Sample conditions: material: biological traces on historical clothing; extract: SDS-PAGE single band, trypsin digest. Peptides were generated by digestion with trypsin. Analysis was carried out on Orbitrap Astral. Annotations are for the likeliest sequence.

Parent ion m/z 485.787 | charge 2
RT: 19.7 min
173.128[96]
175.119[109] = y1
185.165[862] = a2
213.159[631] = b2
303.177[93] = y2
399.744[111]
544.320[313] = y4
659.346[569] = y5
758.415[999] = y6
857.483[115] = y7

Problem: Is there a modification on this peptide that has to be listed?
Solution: Negative.

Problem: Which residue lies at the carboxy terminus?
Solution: Arginine [R].

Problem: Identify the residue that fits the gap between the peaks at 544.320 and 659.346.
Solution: Spacing 115.026 -> aspartate (D), residue mass 115.027.

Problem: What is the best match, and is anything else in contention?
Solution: LVVDIQQR
Confidence: 0.99
Other possibilities: n/a

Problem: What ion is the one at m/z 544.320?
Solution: The peak at m/z 544.320 is assigned to y4, which represents the last 4 residues (IQQR), charge 1+.

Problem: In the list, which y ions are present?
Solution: y1, y2, y4, y5, y6 and y7.

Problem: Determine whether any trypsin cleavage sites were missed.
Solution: Missed cleavages: none.